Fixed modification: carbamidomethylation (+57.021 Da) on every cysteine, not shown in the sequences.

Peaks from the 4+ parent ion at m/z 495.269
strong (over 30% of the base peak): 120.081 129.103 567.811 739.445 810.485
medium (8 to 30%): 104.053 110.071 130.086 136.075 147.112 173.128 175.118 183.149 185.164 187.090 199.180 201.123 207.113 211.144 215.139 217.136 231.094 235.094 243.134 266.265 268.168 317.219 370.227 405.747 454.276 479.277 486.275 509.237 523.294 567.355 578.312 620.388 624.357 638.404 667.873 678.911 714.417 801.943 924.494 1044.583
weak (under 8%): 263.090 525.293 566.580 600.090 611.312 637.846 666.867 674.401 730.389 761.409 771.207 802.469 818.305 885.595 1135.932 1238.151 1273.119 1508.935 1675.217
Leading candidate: MMLKSITESFATAIHGLK
Probability: 99%
Modified residues: none | Explained intensity: 53% | Cleavages seen: 12 of 17 | Neutral mass: 1977.047 Da | Residues the ladder does not order: K4-I6, T7-E8, G16-L17
Ion assignments:
- imm. M, 104.053
- imm. H, 110.071
- imm. F, 120.081
- y1-H2O, 129.103
- y1-NH3, 130.086
- y1, 147.112
- internal SI-CO, 173.128
- internal SI, 201.123
- internal IT, 215.139
- a2, 235.094
- b2, 263.090
- y3, 317.219
- y7²⁺, 370.227
- y8²⁺, 405.747
- y4, 454.276
- y9²⁺, 479.277
- y5, 567.355
- y11-H2O²⁺, 578.312
- b17³⁺, 611.312
- y12²⁺, 637.846
- y6, 638.404
- y7, 739.445
- y15²⁺, 801.943
- y8, 810.485
- y10, 1044.583

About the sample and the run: Experimental condition: run type: standard. Fragmentation: HCD. These are synthetic peptides, not a digest.